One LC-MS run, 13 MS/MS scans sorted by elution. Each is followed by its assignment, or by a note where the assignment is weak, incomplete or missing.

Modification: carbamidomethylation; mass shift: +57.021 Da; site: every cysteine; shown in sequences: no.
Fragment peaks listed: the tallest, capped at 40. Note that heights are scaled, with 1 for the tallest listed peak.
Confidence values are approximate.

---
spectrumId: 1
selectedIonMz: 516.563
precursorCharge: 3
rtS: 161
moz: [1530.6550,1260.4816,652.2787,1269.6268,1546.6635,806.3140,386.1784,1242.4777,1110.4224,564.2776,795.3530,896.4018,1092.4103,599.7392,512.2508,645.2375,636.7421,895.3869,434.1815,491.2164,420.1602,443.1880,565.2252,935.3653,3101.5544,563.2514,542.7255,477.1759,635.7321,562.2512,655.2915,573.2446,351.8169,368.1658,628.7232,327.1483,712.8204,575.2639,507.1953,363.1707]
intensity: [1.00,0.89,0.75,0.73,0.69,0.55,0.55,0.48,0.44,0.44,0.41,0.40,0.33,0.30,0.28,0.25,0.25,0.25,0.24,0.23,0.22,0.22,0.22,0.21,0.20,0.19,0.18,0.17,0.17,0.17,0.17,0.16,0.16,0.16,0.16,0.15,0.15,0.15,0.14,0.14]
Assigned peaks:
564.2776	y5
795.3530	y7
896.4018	y8
386.1784	b3
652.2787	b5
573.2446	y10-NH3++
1260.4816	y11-NH3
368.1658	b3-H2O
1110.4224	b10-H2O
635.7321	b11-H2O++
Possible sequences:
* RNDEHTCASGCLK (0.45)
* RNDEHTCASGCIK (0.45)
These differ only by I and L, which have the same mass.

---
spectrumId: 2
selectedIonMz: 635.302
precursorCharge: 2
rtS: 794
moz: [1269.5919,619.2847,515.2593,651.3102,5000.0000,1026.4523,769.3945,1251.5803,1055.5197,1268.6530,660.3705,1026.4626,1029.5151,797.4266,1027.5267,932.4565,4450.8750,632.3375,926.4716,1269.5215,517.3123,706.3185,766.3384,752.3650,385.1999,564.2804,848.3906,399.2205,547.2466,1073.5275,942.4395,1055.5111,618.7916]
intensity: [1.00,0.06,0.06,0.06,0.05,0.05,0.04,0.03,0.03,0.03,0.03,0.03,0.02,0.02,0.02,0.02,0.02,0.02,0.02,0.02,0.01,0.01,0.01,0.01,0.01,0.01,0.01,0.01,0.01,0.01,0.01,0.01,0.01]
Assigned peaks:
564.2804	y4
651.3102	y5
766.3384	y6
1026.4523	y8
619.2847	b5
706.3185	b6
547.2466	y4-NH3
1269.5919	precursor
Possible sequences:
* SRPYDSPYER (0.90)
Modified residues: none
Intensity explained: 68%
Residues the ladder does not order: S1-R2, P3-Y4, P7-R10

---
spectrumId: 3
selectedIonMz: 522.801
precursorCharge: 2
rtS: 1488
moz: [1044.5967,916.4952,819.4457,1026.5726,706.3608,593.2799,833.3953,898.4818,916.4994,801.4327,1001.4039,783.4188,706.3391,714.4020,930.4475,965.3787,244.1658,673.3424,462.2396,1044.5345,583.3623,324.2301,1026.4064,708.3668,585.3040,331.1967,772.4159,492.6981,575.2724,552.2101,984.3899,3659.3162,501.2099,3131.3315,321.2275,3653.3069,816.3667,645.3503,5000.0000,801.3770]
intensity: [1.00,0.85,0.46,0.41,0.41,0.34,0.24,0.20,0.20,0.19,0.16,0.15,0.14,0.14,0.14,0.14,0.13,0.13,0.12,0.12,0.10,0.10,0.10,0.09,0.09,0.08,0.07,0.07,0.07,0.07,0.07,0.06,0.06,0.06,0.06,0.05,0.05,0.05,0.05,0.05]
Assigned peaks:
244.1658	y2
331.1967	y3
462.2396	y4
593.2799	y5
706.3608	y6
819.4457	y7
916.4994	y8
583.3623	b5
714.4020	b6
801.4327	b7
898.4818	b8
575.2724	y5-H2O
321.2275	b3-H2O
783.4188	b7-H2O
1044.5967	precursor
324.2301	internal PLI
673.3424	internal PLIMMS
Possible sequences:
* KPLIMMSPK (0.99)
Modified residues: none
Intensity explained: 55%
Residues the ladder does not order: none

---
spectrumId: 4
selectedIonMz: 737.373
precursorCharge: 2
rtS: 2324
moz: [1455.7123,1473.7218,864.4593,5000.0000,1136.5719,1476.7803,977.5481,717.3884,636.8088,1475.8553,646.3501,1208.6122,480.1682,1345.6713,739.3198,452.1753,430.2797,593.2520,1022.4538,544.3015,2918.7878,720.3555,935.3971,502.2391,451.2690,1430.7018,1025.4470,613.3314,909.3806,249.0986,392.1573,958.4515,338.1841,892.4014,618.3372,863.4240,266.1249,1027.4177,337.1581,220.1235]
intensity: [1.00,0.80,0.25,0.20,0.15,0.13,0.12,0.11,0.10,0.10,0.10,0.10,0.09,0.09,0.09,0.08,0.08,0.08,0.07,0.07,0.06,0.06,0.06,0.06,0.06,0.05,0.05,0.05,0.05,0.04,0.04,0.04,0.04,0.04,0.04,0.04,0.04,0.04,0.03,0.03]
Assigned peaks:
430.2797	y4
646.3501	y6
717.3884	y7
864.4593	y8
977.5481	y9
1208.6122	y11
1345.6713	y12
266.1249	b2
337.1581	b3
249.0986	b2-NH3
480.1682	b4-NH3
593.2520	b5-NH3
1027.4177	b9-NH3
1473.7218	precursor
Possible sequences:
* QHACLFATDIAAR (0.99)
Modified residues: only the fixed ones
Intensity explained: 41%
Residues the ladder does not order: T8-D9, I10-R13

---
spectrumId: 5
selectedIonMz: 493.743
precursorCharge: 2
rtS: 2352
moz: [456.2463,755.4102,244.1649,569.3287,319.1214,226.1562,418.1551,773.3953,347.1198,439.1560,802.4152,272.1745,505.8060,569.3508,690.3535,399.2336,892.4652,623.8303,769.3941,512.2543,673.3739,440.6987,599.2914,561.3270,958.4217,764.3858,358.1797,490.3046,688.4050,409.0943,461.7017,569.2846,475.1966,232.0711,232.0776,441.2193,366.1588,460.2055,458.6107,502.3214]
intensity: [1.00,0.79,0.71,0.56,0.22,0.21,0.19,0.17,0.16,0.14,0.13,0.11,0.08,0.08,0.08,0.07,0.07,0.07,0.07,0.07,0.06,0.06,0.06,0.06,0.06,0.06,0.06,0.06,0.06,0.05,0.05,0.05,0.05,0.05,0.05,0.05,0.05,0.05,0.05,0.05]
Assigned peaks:
244.1649	y2
456.2463	y4
569.3287	y5
755.4102	y6
232.0776	b2
418.1551	b3
226.1562	y2-H2O
319.1214	internal CW-CO
347.1198	internal CW
460.2055	internal CWI
512.2543	internal WIPD
Possible sequences:
* ACWIPDPK (0.98)
Modified residues: only the fixed ones
Intensity explained: 66%
Residues the ladder does not order: A1-C2, P5-D6, P7-K8

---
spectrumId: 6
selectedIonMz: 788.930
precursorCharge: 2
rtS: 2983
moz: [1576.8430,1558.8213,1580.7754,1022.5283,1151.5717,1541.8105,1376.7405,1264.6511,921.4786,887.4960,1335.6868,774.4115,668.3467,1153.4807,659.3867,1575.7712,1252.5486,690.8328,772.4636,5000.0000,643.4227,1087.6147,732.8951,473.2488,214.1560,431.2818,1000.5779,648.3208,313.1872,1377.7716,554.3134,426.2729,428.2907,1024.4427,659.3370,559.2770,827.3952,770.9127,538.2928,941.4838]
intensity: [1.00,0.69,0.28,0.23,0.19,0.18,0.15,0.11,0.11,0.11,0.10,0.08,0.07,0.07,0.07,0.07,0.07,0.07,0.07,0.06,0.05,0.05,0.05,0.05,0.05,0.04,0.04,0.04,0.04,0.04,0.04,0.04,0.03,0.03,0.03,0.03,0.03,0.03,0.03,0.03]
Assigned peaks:
659.3867	y5
774.4115	y6
921.4786	y7
1022.5283	y8
1151.5717	y9
1264.6511	y10
1335.6868	y11
668.3467	y11++
313.1872	b3
426.2729	b4
659.3370	y11-H2O++
538.2928	b5-NH3
214.1560	a2
1576.8430	precursor
Possible sequences:
* QIALETFDDIQKR (0.90)
Modified residues: none
Intensity explained: 47%
Residues the ladder does not order: Q1-I2, D9-R13

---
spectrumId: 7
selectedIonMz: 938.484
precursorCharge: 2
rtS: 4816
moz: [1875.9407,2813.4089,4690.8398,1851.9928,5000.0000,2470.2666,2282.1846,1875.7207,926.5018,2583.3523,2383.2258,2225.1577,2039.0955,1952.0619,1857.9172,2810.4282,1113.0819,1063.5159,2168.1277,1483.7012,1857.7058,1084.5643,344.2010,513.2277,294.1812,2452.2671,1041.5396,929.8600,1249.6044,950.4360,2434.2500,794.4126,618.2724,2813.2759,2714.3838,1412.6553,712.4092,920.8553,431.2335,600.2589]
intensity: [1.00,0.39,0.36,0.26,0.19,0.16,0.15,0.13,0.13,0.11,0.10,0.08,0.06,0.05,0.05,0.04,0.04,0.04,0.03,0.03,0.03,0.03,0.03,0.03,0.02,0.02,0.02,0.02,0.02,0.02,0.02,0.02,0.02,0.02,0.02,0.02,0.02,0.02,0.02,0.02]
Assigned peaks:
294.1812	y2
926.5018	y7
1041.5396	y8
950.4360	b8
1063.5159	b9
1249.6044	b10
1412.6553	b11
1483.7012	b12
1875.9407	precursor
Possible sequences:
* HEQQQALDLWYAVFK (0.90)
Modified residues: none
Intensity explained: 34%
Residues the ladder does not order: H1-L7, F14-K15

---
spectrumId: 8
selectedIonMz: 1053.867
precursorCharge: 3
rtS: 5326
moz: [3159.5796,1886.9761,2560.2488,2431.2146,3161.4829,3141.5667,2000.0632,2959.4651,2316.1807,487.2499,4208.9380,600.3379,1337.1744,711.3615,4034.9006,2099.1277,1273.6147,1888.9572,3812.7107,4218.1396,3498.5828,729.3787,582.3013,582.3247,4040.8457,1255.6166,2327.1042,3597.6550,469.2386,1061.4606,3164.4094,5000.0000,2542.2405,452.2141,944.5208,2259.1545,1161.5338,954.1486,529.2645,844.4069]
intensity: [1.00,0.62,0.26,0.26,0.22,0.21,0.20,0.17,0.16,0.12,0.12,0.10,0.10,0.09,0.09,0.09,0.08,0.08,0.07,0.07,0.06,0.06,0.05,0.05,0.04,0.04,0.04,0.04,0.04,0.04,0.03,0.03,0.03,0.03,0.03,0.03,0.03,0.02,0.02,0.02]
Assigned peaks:
1886.9761	y18
2000.0632	y19
2099.1277	y20
2259.1545	y21
2316.1807	y22
2431.2146	y23
2560.2488	y24
1337.1744	y25++
2959.4651	y28
487.2499	b5
600.3379	b6
729.3787	b7
844.4069	b8
1061.4606	b10
1273.6147	b12
2542.2405	y24-H2O
469.2386	b5-H2O
582.3247	b6-H2O
711.3615	b7-H2O
3159.5796	precursor
Possible sequences:
* SITNAIEDGCVIPGGGAFEIVAHQALTQYK (0.90)
Modified residues: only the fixed ones
Intensity explained: 73%
Residues the ladder does not order: S1-I2, T3-A5, P13-K30

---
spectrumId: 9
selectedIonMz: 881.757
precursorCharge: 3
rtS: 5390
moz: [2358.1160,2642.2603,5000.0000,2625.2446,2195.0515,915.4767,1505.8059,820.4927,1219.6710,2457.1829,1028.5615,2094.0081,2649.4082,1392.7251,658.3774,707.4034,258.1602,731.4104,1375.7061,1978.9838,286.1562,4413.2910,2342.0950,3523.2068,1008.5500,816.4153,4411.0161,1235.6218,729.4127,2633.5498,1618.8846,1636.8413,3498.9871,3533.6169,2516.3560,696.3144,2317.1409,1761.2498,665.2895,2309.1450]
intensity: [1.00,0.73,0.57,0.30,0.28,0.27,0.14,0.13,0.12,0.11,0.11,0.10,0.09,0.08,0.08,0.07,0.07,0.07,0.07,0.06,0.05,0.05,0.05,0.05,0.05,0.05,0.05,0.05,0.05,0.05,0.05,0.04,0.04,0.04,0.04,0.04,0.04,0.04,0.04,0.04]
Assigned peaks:
1978.9838	y16
2094.0081	y17
2195.0515	y18
2358.1160	y19
2457.1829	y20
286.1562	b2
665.2895	b5
258.1602	a2
Possible sequences:
* WVYTDEIDEKQNEDFLLNLMK (0.90)
Modified residues: none
Intensity explained: 32%
Residues the ladder does not order: E6-K21

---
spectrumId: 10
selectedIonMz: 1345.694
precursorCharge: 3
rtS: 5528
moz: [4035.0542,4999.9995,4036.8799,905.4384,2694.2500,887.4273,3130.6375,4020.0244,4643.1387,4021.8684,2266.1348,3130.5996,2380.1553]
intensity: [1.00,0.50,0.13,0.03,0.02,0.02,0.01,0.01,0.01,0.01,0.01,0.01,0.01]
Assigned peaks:
2266.1348	y22
2380.1553	y23
3130.6375	y30
905.4384	b9
887.4273	b9-H2O
4035.0542	precursor
Possible sequences:
* LQGGSDFSIPLSIQLVNPDTPAHAYGLNAGDQVISINGR (0.60)

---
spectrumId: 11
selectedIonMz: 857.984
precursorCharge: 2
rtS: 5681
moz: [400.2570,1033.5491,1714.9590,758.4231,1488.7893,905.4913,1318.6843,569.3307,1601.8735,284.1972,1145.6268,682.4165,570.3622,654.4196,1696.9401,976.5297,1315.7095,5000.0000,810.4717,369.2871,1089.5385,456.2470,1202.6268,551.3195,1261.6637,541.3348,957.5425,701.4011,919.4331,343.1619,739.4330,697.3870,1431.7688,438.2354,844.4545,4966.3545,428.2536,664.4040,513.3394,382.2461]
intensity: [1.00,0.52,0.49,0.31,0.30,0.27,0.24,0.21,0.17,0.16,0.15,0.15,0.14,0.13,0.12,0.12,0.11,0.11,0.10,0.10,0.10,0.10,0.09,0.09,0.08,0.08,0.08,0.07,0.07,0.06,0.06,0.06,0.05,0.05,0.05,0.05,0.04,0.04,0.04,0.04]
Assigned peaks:
400.2570	y4
513.3394	y5
570.3622	y6
701.4011	y7
758.4231	y8
905.4913	y9
976.5297	y10
1033.5491	y11
1261.6637	y13
1318.6843	y14
1431.7688	y15
1488.7893	y16
1601.8735	y17
284.1972	b3
569.3307	b6
682.4165	b7
739.4330	b8
810.4717	b9
957.5425	b10
1202.6268	b13
1315.7095	b14
382.2461	y4-H2O
551.3195	b6-H2O
664.4040	b7-H2O
541.3348	a6
654.4196	a7
1714.9590	precursor
343.1619	internal GLGD
Possible sequences:
* ILGLGDLGAFGMGIPVGK (0.99)
Modified residues: none
Intensity explained: 84%
Residues the ladder does not order: P15-K18

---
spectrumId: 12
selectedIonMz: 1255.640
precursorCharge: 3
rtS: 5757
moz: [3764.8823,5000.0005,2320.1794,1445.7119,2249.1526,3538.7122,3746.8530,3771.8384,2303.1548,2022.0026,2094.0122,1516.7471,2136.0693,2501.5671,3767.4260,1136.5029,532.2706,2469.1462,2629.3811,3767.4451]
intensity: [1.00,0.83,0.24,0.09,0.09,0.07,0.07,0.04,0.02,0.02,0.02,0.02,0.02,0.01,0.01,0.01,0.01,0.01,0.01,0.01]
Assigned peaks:
532.2706	y4
1136.5029	y9
1445.7119	y12
1516.7471	y13
3538.7122	y31
2022.0026	b18
2136.0693	b19
2249.1526	b20
2320.1794	b21
2629.3811	b24
2303.1548	b21-NH3
3764.8823	precursor
Possible sequences:
* LLPEPQNGSHLEILESYTNLAPIVDMCVVDLER (0.60)

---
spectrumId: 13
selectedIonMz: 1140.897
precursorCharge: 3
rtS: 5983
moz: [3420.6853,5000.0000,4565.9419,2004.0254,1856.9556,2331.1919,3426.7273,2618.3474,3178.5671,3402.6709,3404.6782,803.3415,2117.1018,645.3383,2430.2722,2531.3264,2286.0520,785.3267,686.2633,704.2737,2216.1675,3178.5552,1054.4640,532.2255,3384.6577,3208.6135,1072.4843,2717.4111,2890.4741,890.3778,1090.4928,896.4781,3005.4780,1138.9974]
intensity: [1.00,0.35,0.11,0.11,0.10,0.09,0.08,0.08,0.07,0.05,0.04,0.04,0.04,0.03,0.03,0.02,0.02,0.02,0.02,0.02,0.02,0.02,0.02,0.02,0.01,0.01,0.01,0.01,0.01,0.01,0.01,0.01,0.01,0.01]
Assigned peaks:
645.3383	y5
1856.9556	y15
2004.0254	y16
2117.1018	y17
2216.1675	y18
2331.1919	y19
2430.2722	y20
2531.3264	y21
2618.3474	y22
2717.4111	y23
3178.5552	y28
532.2255	b5
704.2737	b7
803.3415	b8
890.3778	b9
1090.4928	b11
686.2633	b7-H2O
785.3267	b8-H2O
1072.4843	b11-H2O
3420.6853	precursor
Possible sequences:
* EISSDGDVSTVDVIFPSSPFFLWLHPEMLR (0.90)
Modified residues: none
Intensity explained: 67%
Residues the ladder does not order: E1-I2, S3-D5, G6-D7, P16-H25, P26-R30

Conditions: Source organism: Adineta vaga. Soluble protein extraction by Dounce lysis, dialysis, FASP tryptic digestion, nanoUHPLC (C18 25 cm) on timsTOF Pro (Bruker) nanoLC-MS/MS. Sample conditions: material: whole animal soluble protein extract. Cleaved with trypsin. Spectra were acquired on timsTOF Pro.